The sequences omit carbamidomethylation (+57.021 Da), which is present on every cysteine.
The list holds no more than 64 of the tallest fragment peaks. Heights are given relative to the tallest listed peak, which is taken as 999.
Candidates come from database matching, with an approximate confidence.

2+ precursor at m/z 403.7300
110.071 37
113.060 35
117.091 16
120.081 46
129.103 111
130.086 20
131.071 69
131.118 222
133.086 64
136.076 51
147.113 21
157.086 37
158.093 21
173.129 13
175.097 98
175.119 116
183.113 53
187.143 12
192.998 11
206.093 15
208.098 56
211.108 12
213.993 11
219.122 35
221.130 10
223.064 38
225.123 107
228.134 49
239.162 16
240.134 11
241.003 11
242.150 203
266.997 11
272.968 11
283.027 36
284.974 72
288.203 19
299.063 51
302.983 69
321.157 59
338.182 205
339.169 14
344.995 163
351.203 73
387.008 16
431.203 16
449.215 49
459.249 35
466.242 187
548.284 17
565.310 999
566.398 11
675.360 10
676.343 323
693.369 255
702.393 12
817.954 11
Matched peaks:
- imm Y, 136.076
- y1-NH3, 158.093
- y1, 175.119
- b2-NH3, 225.123
- int. QV, 228.134
- b2, 242.150
- y2-NH3, 321.157
- y2, 338.182
- y3-NH3, 449.215
- y3, 466.242
- y4-NH3, 548.284
- y4, 565.310
- y5-NH3, 676.343
- y5, 693.369
First choice: LQVQYR (99%)
Modified residues: none
Elemental formula: C36H59N11O10
Mass error: +1.0 ppm
Share of listed intensity explained: 61%
Cleavages seen: 5 of 5
Protein's organism: Homo sapiens
Observed mass: 805.445 Da

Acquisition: Origin (species): Homo sapiens. Enzymatic digestion was performed using trypsin. Precursors were fragmented using HCD.